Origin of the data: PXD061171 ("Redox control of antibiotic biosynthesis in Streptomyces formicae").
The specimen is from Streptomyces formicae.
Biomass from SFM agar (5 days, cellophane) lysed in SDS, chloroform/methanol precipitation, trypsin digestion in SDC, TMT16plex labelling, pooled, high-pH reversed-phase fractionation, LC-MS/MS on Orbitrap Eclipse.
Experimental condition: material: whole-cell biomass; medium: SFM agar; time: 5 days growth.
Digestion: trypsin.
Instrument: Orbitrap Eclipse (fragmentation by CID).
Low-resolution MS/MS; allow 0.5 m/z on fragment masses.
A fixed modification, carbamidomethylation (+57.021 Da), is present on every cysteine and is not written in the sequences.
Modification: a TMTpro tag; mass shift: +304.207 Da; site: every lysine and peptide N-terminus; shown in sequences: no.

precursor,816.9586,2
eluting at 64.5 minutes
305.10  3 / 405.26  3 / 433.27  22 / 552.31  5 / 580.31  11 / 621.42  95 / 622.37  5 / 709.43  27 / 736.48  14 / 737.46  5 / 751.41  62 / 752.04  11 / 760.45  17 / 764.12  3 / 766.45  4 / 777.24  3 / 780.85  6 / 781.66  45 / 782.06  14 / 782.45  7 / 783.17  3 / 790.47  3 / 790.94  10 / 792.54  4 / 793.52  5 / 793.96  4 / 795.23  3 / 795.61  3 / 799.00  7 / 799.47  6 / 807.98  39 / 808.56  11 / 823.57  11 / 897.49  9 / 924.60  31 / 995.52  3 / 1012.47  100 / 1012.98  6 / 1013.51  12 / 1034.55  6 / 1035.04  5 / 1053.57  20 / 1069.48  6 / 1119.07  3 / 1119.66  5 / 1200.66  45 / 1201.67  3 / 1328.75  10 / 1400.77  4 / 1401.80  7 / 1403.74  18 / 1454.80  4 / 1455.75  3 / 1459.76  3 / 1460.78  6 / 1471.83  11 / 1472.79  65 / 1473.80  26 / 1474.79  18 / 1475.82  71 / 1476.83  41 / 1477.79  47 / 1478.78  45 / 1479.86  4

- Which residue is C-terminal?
  Residue: leucine or isoleucine (L/I).

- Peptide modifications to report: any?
  No, none.

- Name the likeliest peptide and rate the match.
  - QFETSDGKL, probability 99%

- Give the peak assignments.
  b6 at 1012.47, y3 at 621.42, b8(2+) at 751.41, y8 at 1200.66, precursor-H2O(2+) at 807.98, y6 at 924.60, b3 at 709.43, b1 at 433.27, y7 at 1053.57, y4 at 736.48, y5 at 823.57, b2 at 580.31, b5 at 897.49, b7 at 1069.48, y4+i at 737.46, a2 at 552.31, y3+i at 622.37, b4-NH3 at 793.52, b4-H2O at 792.54, a1 at 405.26, y8+i at 1201.67, b6-NH3 at 995.52

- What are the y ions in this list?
  y3, y4, y5, y6, y7 and y8.